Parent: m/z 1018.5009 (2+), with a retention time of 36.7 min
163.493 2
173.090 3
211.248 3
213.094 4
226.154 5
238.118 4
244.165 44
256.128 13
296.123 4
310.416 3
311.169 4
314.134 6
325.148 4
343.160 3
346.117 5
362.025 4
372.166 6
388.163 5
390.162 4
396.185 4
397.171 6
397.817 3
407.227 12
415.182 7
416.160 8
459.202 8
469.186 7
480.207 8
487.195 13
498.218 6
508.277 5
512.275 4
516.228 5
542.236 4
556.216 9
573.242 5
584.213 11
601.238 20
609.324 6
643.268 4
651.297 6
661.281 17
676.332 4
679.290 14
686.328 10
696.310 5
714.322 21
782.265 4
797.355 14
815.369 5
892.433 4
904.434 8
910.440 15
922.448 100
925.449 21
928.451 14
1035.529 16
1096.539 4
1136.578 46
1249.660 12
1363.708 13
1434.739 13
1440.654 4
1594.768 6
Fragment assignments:
244.17	y2 +PK
407.23	y3 +Y
508.28	y4 +T
609.32	y5 +T
922.45	y8 +PSE
1035.53	y9 +I
1136.58	y10 +T
1249.66	y11 +I
1363.71	y12 +N
1434.74	y13 +A
1594.77	y14 +C[Carbamidomethyl]
925.45	y17 2+ +PGT
226.15	y2-H2O
904.43	y8-H2O
1096.54	b11-H2O
238.12	PGT-H2O internal
256.13	PGT internal
296.12	PSE-H2O internal
314.13	PSE internal
343.16	SPGT internal
346.12	C[Carbamidomethyl]AN internal
415.18	PSET internal
416.16	PGTC[Carbamidomethyl] internal
459.20	C[Carbamidomethyl]ANI internal
487.20	PGTC[Carbamidomethyl]A internal
516.23	PSETT internal
601.24	PGTC[Carbamidomethyl]AN internal
679.29	PSETTY internal
Putative peptide: VSPGTC[Carbamidomethyl]ANITIPSETTYPK
Certainty: very strong
Chemical formula: C88H142N22O31S
Error: -2.9 ppm
Bond coverage: 12 of 18
From protein: Hypothetical lipoprotein (Fjoh_0263, A5FNB9)
Taxon: Flavobacterium johnsoniae

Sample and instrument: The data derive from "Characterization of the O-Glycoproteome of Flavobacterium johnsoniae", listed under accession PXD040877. Sample organism: Flavobacterium johnsoniae UW101. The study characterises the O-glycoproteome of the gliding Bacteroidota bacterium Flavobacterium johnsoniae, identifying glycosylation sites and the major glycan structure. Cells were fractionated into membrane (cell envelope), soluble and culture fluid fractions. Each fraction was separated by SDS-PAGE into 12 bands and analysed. Enzyme used for proteolysis: trypsin. Run on Orbitrap Fusion Lumos.